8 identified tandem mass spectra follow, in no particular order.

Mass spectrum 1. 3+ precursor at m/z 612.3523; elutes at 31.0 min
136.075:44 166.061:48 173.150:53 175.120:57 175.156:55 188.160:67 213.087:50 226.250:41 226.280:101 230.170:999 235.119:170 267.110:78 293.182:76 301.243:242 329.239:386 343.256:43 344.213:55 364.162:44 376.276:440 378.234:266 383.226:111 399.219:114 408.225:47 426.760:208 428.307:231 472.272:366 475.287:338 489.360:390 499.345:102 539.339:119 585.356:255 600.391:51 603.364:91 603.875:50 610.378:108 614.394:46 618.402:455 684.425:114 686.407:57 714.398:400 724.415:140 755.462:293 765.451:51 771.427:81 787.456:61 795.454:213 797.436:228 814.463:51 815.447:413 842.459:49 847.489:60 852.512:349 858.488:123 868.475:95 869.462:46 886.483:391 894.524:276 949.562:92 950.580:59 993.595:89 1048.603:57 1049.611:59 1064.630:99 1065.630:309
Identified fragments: {"y1": 376.276, "y2": 489.360, "y3": 618.402, "y4": 755.462, "y4++": 378.234, "y5": 852.512, "y5++": 426.760, "y6": 949.562, "y6++": 475.287, "b1": 344.213, "b2": 472.272, "b3": 585.356, "b4": 714.398, "b5": 815.447, "b6": 886.483, "y3-H2O": 600.391, "b5-H2O": 797.436, "b6-H2O": 868.475, "b6-NH3": 869.462, "a4": 686.407, "a5": 787.456, "a6": 858.488, "internal-PH": 235.119, "internal-HE": 267.110, "internal-PHE": 364.162, "tag ion": 230.170}
Matches:
1. (+229.16)-NQLETAPPHELK(+229.16) (near certain)
Theoretical neutral mass: 1834.0354 Da
Backbone bonds with an ion: 11 of 11
Protein's organism: Homo sapiens

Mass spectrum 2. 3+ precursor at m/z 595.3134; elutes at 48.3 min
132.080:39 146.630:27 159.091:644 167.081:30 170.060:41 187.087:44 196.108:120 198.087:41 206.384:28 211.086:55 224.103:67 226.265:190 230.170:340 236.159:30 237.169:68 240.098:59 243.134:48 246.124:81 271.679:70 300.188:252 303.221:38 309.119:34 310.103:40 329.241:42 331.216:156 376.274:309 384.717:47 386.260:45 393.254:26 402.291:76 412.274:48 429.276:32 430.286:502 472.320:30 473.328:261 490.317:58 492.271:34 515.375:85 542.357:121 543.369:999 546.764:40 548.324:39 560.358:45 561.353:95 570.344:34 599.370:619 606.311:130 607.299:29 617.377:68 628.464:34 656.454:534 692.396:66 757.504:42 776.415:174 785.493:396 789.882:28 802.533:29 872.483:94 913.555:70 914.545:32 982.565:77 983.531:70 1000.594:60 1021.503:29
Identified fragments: {"y1": 376.274, "y2": 490.317, "y3": 561.353, "y4": 692.396, "b2": 492.271, "b3": 606.311, "b5": 776.415, "b7": 1021.503, "tag ion": 230.170}
Matches:
1. (+229.16)-FDNIGMNAMANK(+229.16) (very likely)
Theoretical neutral mass: 1782.9163 Da
Backbone bonds with an ion: 8 of 11
Protein's organism: Homo sapiens

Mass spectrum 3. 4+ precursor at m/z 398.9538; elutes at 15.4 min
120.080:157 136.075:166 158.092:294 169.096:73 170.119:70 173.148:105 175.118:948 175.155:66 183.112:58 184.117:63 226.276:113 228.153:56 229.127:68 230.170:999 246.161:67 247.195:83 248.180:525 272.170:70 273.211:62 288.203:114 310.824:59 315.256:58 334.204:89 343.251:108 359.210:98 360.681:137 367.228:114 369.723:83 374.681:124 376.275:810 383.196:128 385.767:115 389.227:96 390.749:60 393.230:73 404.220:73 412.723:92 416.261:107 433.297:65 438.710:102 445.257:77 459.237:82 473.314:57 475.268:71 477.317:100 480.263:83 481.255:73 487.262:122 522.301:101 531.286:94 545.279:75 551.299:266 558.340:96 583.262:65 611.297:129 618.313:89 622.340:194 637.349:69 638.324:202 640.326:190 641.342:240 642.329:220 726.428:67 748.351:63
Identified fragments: {"y1": 175.118, "y2": 288.203, "y4": 416.261, "y5": 531.286, "y6": 618.313, "b1": 367.228, "b1++": 184.117, "b3": 611.297, "b4": 748.351, "b4++": 374.681, "b5++": 438.710, "y1-NH3": 158.092, "tag ion": 230.170}
Matches:
1. (+229.16)-HEDHQVSDGALR (near certain)
Theoretical neutral mass: 1591.7906 Da
Backbone bonds with an ion: 9 of 11
Protein's organism: Homo sapiens

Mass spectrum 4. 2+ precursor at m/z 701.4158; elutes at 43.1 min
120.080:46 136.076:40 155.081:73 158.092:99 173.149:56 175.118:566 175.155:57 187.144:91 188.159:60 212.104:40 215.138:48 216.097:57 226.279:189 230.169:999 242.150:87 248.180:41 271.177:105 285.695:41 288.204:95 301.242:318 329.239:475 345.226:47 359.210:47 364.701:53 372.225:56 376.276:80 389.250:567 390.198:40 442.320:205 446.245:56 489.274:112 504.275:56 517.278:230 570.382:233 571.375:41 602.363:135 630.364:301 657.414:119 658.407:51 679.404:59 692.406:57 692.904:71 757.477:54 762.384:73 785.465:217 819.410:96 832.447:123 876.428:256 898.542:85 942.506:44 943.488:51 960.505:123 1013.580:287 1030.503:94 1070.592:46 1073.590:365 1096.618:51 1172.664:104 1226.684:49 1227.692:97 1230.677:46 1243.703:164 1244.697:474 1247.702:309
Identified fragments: {"y1": 175.118, "y2": 288.204, "y3": 389.250, "y4": 504.275, "y7": 832.447, "y8": 960.505, "y9": 1073.590, "b1": 329.239, "b2": 442.320, "b3": 570.382, "b4": 657.414, "b5": 785.465, "b6": 898.542, "b7": 1013.580, "y1-NH3": 158.092, "y2-NH3": 271.177, "y3-NH3": 372.225, "y6-NH3++": 364.701, "y8-H2O": 942.506, "y8-NH3": 943.488, "b8-H2O": 1096.618, "a1": 301.242, "a5": 757.477, "parent-H2O++": 692.406, "parent-NH3++": 692.904, "internal-TL-CO": 187.144, "internal-TL": 215.138, "internal-QS": 216.097, "internal-LQ": 242.150, "tag ion": 230.169}
Matches:
1. (+229.16)-VLQSQLDTLR (near certain)
Theoretical neutral mass: 1400.8190 Da
Backbone bonds with an ion: 9 of 9
Protein's organism: Homo sapiens

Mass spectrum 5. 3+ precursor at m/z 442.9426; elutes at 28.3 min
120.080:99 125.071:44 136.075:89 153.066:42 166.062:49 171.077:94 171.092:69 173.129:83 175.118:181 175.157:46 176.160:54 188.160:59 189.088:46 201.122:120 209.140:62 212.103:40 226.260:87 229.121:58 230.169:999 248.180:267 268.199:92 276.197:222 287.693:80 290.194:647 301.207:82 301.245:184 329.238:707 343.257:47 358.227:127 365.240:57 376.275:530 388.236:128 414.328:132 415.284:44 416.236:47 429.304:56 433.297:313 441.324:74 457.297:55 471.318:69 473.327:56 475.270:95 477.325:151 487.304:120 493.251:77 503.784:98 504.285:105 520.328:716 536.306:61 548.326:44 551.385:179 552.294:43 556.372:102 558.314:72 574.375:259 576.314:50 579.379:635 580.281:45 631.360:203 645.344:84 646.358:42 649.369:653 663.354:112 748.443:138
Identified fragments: {"y1": 376.275, "y2": 433.297, "y3": 520.328, "y4": 649.369, "y5": 748.443, "b1": 329.238, "b3": 579.379, "b3++": 290.194, "y2-H2O": 415.284, "y4-H2O": 631.360, "a1": 301.245, "a2": 414.328, "a3": 551.385, "tag ion": 230.169}
Matches:
1. (+229.16)-VIHVESGK(+229.16) (near certain)
Theoretical neutral mass: 1325.8073 Da
Backbone bonds with an ion: 6 of 7
Protein's organism: Homo sapiens

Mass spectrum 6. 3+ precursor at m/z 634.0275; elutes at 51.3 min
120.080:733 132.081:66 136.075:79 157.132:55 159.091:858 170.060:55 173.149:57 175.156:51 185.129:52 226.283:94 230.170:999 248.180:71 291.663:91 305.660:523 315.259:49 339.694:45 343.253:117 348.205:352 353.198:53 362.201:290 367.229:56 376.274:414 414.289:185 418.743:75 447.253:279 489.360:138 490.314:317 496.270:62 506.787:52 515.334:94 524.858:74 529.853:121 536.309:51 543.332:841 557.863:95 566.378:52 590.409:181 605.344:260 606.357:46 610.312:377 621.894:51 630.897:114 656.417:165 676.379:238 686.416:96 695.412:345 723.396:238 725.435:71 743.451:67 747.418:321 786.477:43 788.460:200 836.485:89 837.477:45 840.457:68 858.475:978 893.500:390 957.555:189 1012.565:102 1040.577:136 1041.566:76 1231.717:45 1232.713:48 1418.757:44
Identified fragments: {"y1": 376.274, "y2": 490.314, "y3": 605.344, "y4": 676.379, "y5": 747.418, "b1": 367.229, "b2": 496.270, "b3": 610.312, "b3++": 305.660, "b4": 723.396, "b4++": 362.201, "b5": 836.485, "b5++": 418.743, "b6": 893.500, "b6++": 447.253, "b7": 1040.577, "b4-H2O++": 353.198, "imm(F)": 120.080, "tag ion": 230.170}
Matches:
1. (+229.16)-HENILGFIAADNK(+229.16) (near certain)
Theoretical neutral mass: 1899.0620 Da
Backbone bonds with an ion: 12 of 12

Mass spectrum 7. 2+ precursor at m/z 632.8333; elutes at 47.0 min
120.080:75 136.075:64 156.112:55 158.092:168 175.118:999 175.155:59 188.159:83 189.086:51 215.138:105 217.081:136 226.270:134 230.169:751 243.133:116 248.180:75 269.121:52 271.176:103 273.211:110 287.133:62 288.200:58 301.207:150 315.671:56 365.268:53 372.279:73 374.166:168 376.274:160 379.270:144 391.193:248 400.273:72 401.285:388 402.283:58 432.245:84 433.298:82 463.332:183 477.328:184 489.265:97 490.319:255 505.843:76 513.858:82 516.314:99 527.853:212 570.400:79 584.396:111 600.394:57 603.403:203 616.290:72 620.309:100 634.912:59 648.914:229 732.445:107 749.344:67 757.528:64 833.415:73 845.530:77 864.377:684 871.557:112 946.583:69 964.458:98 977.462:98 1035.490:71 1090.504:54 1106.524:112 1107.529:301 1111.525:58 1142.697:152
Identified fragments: {"y1": 175.118, "y2": 288.200, "y3": 401.285, "y4": 516.314, "y7": 833.415, "y8": 964.458, "b1": 301.207, "b2": 432.245, "b3": 489.265, "b4": 620.309, "b5": 749.344, "b6": 864.377, "b7": 977.462, "y1-NH3": 158.092, "y2-NH3": 271.176, "a1": 273.211, "tag ion": 230.169}
Matches:
1. (+229.16)-AMGMEDILR (near certain)
Theoretical neutral mass: 1263.6518 Da
Backbone bonds with an ion: 8 of 8
Protein's organism: Homo sapiens

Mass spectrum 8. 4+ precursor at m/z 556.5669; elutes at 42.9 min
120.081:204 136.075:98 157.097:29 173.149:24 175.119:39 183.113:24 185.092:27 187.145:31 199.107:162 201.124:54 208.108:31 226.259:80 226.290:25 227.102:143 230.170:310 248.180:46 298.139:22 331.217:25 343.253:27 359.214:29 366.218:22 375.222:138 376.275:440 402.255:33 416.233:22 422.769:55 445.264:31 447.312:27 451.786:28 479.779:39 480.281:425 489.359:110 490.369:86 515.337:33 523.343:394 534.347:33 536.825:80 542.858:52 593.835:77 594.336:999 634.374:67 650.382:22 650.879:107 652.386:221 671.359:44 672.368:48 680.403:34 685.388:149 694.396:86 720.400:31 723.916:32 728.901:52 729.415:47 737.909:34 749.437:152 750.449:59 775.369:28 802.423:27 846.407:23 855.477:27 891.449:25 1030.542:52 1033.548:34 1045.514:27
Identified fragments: {"y1": 376.275, "y2": 523.343, "y3": 652.386, "y4": 749.437, "y4++": 375.222, "b1": 359.214, "b2": 416.233, "b4++": 422.769, "b5++": 480.281, "b6++": 536.825, "b7++": 594.336, "b8++": 650.879, "b9++": 694.396, "b10++": 737.909, "y3-H2O": 634.374, "y4-H2O++": 366.218, "b9-H2O++": 685.388, "b10-H2O++": 728.901, "a1": 331.217, "internal-SP-CO": 157.097, "internal-IS-H2O": 183.113, "internal-SP": 185.092, "internal-PE-CO": 199.107, "internal-IS": 201.124, "internal-PE": 227.102, "imm(F)": 120.081, "tag ion": 230.170}
Matches:
1. (+229.16)-EGAK(+229.16)DIDISSPEFK(+229.16) (near certain)
Theoretical neutral mass: 2222.2403 Da
Backbone bonds with an ion: 12 of 13
Protein's organism: Homo sapiens

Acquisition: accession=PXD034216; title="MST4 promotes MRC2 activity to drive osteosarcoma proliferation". Source organism: Homo sapiens. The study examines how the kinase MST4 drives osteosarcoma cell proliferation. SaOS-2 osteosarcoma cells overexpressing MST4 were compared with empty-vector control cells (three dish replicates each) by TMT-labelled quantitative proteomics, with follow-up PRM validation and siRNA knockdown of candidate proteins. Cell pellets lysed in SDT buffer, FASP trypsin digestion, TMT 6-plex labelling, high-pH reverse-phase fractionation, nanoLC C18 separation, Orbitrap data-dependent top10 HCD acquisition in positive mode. Sample details: strain: SaOS-2; material: osteosarcoma cells; tmt mix: MST4 overexpression and empty vector control, three replicates each. Proteolysis was carried out with trypsin. Note that the data were acquired on Orbitrap Fusion with HCD fragmentation.